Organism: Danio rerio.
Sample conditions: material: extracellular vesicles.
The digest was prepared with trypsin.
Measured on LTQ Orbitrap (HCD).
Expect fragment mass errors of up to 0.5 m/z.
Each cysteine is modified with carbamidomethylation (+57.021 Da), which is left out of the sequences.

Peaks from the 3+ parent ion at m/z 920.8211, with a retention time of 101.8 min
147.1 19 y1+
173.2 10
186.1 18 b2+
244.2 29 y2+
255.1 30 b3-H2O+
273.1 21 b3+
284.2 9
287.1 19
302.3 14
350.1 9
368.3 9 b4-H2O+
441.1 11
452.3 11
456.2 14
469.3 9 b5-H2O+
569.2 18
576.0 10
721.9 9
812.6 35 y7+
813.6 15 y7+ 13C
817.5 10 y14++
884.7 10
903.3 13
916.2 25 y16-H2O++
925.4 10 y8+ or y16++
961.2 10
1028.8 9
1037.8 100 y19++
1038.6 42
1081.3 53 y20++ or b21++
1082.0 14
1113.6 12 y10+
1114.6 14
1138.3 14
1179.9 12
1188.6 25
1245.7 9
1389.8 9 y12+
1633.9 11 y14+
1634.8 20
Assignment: ANSITLSPGASQPFYITSLPDDKIPK (0.90)
Modifications: none
Backbone bonds with an ion: 9 of 25
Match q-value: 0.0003
Taxon: Danio rerio
Neutral mass: 2759.441 Da